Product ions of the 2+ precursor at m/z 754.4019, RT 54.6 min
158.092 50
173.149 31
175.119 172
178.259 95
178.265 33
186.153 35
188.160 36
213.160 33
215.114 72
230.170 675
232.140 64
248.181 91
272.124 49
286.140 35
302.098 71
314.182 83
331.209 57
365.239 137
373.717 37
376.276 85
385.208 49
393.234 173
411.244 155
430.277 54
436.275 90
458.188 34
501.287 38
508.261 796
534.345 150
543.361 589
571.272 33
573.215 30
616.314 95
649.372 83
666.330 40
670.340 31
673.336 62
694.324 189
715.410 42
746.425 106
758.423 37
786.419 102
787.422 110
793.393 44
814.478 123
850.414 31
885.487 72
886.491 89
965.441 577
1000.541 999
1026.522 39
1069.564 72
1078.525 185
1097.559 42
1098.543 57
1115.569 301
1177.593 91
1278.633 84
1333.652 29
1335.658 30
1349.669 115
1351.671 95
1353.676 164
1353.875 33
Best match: (tmt)-YN(deam)GEVGDIVVGR
P(correct): 99%
Mods: a TMT 6/10/11-plex tag on the N-terminus and deamidation on N2; Precursor mass error: +0.8 ppm; Share of listed intensity explained: 71%; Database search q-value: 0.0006; Residues the ladder does not order: G3-E4
Labelled peaks:
158.092 → y1-NH3
175.119 → y1
213.160 → int(IV)
215.114 → y2-NH3
230.170 → tag ion
232.140 → y2
272.124 → int(VGD)
286.140 → int(GEV)
302.098 → int(N(deam)GE)
314.182 → y3-NH3
331.209 → y3
365.239 → a1
385.208 → int(VGDI)
393.234 → b1
430.277 → y4
508.261 → b2
543.361 → y5
666.330 → a4
694.324 → b4
715.410 → y7
793.393 → b5
814.478 → y8
850.414 → b6
965.441 → b7
1000.541 → y10
1078.525 → b8
1097.559 → y11-H2O
1098.543 → y11-NH3
1115.569 → y11
1177.593 → b9

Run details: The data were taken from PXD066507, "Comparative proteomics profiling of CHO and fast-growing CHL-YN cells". Organism of origin: Cricetulus griseus. Sample conditions: tmt channels: CHO-K1-IgG cells, CHL-YN-IgG cells, lung tissue (triplicates); fraction: 23. Digestion was done with trypsin. Tandem mass spectra were obtained on Orbitrap Fusion Lumos by means of HCD fragmentation.